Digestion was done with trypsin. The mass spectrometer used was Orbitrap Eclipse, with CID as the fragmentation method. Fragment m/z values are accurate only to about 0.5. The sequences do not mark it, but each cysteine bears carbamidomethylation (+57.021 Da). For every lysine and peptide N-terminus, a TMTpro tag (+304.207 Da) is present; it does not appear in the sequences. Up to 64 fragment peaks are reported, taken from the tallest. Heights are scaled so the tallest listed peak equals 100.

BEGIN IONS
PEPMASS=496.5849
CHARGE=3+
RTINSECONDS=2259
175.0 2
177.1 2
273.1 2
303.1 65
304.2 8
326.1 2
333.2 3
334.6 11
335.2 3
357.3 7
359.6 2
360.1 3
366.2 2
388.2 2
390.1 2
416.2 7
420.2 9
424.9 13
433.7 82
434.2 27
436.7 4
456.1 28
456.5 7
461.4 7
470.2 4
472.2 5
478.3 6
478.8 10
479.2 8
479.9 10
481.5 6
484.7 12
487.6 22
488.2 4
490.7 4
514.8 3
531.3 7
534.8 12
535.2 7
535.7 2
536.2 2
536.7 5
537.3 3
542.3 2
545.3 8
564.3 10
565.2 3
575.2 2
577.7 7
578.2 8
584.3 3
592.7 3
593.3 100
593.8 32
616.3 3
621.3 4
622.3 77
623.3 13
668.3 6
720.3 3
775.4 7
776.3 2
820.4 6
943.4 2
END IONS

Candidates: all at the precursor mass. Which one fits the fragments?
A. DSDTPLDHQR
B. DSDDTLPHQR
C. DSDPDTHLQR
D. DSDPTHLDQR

The answer is D. How many b and y ions match? 10 for A, 9 for B, 9 for C and 13 for D.

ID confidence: confident
Annotation: y_1+ at 175.0; y_2+ at 303.1; y_5++ at 334.6; b_1+ at 420.2; y_7-H2O++ at 424.9; y_7++ at 433.7; b_6++ or a_2+ at 479.2; y_4+ at 531.3; y_9++ at 534.8; b_8++ at 593.3; b_3+ at 622.3; b_3+ iso1 at 623.3; y_5+ at 668.3; b_5+ at 820.4